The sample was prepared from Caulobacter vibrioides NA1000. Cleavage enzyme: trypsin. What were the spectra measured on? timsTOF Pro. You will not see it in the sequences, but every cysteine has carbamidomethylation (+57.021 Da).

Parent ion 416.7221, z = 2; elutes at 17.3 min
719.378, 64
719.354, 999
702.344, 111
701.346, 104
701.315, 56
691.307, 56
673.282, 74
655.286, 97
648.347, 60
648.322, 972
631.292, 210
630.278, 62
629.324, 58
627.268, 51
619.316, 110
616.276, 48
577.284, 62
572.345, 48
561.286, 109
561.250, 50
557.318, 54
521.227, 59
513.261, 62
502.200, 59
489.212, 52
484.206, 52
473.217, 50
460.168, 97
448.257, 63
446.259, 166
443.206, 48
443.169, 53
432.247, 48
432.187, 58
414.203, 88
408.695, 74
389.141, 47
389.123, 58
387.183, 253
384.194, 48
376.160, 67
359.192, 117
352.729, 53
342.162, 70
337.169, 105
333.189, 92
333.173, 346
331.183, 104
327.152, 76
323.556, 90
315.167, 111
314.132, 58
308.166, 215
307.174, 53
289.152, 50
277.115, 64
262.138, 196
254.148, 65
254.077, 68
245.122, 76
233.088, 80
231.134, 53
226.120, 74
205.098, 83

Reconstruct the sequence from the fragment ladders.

Precursor neutral mass is 831.430 Da (m/z 416.7221, charge state 2+).

y series, read from the C-terminus, beginning at water plus a proton (19.018):
y2 262.138: +243.120 = tentatively D + K, or G + W, or R + S, order unknown
y3 333.173: +71.035 = A
y4 446.259: +113.086 = L/I
y5 561.286: +115.027 = D
y6 648.322: +87.036 = S
y7 719.354: +71.032 = A
Whole peptide (MH+) minus the last y ion: 113.08 = L/I

These steps get as far as LASDLA(243.120 Da), leaving the gaps open. Leu and Ile weigh the same, so both are written L.

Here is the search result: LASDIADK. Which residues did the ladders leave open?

DK weighs 243.122, for the gap of 243.120.
Total: 831.434 Da calculated, 831.430 Da from the precursor.

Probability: 0.99
Fragment matches: b3-H2O at 254.148, y2 at 262.138, y3-H2O at 315.167, y3 at 333.173, a4 at 359.192, b4 at 387.183, y4 at 446.259, y5 at 561.286, y6-NH3 at 631.292, y6 at 648.322, y7-H2O at 701.346, y7 at 719.354